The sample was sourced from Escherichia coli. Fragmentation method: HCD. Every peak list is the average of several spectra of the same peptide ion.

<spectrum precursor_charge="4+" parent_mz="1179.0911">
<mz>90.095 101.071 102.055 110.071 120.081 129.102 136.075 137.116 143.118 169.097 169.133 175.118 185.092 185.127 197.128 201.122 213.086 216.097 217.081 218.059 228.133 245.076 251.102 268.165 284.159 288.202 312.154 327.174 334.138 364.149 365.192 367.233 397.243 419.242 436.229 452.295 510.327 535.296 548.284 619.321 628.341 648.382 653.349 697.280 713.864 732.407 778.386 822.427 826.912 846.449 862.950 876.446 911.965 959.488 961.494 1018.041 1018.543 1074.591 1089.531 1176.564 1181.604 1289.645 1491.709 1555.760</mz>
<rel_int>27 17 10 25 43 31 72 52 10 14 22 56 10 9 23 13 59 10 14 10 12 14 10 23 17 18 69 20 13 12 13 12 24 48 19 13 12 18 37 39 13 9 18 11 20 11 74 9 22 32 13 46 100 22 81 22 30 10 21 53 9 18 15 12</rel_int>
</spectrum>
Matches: {"GLGHAVLCAHPVVGDEPVAVILPDVILDEYESDLSQDN(deam)LAEMIR": "98%"}
Elemental formula: C207H330N52O69S2; Theoretical neutral mass: 4712.3354 Da; Explained intensity: 72%; Bond coverage: 22 of 43; Protein: UTP--glucose-1-phosphate uridylyltransferase (galU, P0AEP3); Protein positions: 114-157; Protein's organism: Escherichia coli; Stretches of unproven order: G1-G3, C8-A9, P11-D15, P23-D37
Identified fragments:
101.07	Imm-Q
102.06	Imm-E
110.07	Imm-H
136.08	Imm-Y
143.12	a2
169.13	int(PV-CO)
175.12	y1
185.09	int(PD-CO)
185.13	int(LA)
197.13	int(PV)
201.12	int(LS)
213.09	int(PD)
216.10	int(SQ)
217.08	int(ES)
228.13	b3
245.08	int(DE)
268.17	int(PVA)
288.20	y2
312.15	int(PDV)
365.19	b4
367.23	int(PVAV)
419.24	y3
436.23	b5
535.30	b6
548.28	y4
619.32	y5
648.38	b7
653.35	int(PDVILD)
713.86	b15^2
732.41	y6
778.39	b16^2
822.43	b9
826.91	b17^2
876.45	b18^2
911.97	b19^2
959.49	b10
961.49	b20^2
1018.04	b21^2
1018.54	b21^2 isotope
1074.59	b22^2
1289.65	b37^3
1555.76	b16